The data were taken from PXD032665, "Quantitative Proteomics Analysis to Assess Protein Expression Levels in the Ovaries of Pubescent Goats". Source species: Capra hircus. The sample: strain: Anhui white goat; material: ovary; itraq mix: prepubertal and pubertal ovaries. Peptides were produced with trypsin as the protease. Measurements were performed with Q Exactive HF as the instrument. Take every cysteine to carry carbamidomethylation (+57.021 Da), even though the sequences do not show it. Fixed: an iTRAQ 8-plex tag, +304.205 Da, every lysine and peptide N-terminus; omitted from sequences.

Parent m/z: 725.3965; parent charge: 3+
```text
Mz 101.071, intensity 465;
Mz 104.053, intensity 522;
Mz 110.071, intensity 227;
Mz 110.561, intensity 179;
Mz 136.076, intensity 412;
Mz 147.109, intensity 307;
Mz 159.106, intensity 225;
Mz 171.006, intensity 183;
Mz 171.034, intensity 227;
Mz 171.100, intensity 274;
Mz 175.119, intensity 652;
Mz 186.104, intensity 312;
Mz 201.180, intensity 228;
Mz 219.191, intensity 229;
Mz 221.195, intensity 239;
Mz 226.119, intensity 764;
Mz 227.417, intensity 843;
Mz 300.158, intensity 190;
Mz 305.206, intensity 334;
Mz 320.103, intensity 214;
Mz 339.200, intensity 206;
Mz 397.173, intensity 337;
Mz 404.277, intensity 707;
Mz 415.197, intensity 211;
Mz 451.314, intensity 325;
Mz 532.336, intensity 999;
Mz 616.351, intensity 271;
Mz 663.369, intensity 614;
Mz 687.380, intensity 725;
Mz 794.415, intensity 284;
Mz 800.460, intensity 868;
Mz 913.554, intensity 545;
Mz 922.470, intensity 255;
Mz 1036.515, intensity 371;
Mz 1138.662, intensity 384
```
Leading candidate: VQMMQNPQILAALQER
Reliability: secure, 99%
Molecular formula: C86[13C]7H160N27[15N]O27S2; Precursor error: +1.0 ppm; Explained intensity: 64%; Bonds covered: 11 of 15; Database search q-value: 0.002; Termini: one end was not made by the enzyme; Residues whose order the peaks leave open: P7-Q8, A12-E15
Fragment assignments: 101.07 immonium Q | 104.05 immonium M | 175.12 y1 | 226.12 PQ internal | 300.16 y5-NH3 2+ | 339.20 PQI internal | 404.28 b1 | 415.20 y3-NH3 | 532.34 b2 | 616.35 y5 | 663.37 b3 | 687.38 y6 | 794.42 b4 | 800.46 y7 | 913.55 y8 | 922.47 b5 | 1036.52 b6 | 1138.66 y10